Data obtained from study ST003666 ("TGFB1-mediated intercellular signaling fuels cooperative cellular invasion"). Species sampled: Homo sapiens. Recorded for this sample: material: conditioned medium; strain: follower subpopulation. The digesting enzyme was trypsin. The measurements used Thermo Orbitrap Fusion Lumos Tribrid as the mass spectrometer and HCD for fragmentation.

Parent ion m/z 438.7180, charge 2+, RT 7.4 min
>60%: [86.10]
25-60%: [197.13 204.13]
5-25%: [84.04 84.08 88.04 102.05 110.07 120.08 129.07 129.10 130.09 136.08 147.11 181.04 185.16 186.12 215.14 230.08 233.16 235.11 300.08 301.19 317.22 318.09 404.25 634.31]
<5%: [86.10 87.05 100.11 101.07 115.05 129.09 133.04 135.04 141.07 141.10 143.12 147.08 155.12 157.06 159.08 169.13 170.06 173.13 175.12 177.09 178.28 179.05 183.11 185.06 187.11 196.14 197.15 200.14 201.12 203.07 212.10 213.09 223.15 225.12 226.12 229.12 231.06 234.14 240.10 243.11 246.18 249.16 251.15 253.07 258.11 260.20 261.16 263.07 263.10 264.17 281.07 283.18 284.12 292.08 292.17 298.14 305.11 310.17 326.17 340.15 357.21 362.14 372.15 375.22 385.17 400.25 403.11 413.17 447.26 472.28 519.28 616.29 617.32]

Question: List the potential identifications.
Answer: {"EIDDSIGK": 0.99}

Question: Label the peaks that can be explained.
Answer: {"84.04": "Imm-E-H2O", "84.08": "Imm-K-NH3", "86.10": "Imm-L/I", "88.04": "Imm-D", "102.05": "a1", "129.10": "y1-H2O", "130.09": "y1-NH3", "147.11": "y1", "186.12": "y2-H2O", "187.11": "y2-NH3", "204.13": "y2", "215.14": "a2", "225.12": "b2-H2O", "300.08": "internal-DDS-H2O", "317.22": "y3", "318.09": "internal-DDS", "340.15": "b3-H2O", "404.25": "y4", "519.28": "y5", "616.29": "y6-H2O", "634.31": "y6"}

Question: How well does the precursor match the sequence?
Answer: Calc. m/z 438.7191, error -2.5 ppm.

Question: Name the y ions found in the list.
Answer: y1, y2, y3, y4, y5 and y6.

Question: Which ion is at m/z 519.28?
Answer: m/z 519.28 corresponds to y5, i.e. the last 5 residues (DSIGK), charge 1+.

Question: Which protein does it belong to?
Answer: N-acetylgalactosamine-6-sulfatase (GALNS, P34059), residues 260 to 267.